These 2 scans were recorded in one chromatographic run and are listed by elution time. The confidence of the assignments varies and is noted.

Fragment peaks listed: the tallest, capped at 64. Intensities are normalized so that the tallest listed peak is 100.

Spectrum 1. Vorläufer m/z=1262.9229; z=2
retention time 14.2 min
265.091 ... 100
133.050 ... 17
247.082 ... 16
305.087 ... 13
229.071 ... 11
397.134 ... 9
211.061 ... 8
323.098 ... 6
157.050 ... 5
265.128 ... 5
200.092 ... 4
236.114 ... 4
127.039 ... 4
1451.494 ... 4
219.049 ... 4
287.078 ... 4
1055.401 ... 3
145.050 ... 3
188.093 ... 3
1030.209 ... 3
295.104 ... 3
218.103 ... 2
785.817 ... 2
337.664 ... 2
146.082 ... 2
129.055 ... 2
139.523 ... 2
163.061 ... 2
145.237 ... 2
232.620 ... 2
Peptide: unidentified

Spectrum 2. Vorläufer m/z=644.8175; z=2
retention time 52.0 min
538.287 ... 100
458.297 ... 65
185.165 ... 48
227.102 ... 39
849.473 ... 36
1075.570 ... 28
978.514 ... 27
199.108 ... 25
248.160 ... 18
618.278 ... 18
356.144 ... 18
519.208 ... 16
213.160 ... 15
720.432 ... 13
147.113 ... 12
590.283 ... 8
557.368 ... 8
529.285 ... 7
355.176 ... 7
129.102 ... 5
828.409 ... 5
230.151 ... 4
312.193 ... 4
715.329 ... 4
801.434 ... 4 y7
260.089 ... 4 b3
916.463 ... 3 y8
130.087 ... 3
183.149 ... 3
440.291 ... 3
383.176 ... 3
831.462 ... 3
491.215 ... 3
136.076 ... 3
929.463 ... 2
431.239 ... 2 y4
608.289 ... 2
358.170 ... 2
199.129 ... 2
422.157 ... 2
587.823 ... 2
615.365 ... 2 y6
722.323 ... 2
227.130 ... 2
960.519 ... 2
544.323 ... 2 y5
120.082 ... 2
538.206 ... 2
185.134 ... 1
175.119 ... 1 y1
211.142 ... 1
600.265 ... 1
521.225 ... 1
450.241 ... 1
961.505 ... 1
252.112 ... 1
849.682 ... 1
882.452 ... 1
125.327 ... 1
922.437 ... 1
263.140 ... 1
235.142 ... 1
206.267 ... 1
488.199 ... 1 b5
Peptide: SGDIDWAIAGQR (favoured)
Probably co-isolated: IVPEEYVPITK, 2+, precursor 644.36. Ions: 147.113: y1; 213.160: b2; 248.160: y2; 458.297: y4; 557.368: y5; 720.432: y6; 849.473: y7; 978.514: y8; 1075.570: y9

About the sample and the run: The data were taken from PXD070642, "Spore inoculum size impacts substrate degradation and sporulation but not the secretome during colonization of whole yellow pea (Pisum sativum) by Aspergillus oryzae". Organisms in this study: Lathyrus oleraceus and Aspergillus oryzae RIB40. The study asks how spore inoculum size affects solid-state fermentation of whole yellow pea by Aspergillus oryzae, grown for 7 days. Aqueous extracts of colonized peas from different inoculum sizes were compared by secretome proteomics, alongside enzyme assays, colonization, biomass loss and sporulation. Aqueous extracts of colonized peas; SDC lysis, TCEP/CAA reduction-alkylation, Lys-C/trypsin digestion, C18 cleanup; nanoLC C18 85 min gradient, Orbitrap Exploris 480 DDA HCD, technical triplicates. Sample conditions: material: aqueous extract of colonized pea; time: 7 days; medium: whole yellow pea (solid-state fermentation). The digest was prepared with trypsin. The data come from Orbitrap Exploris 480.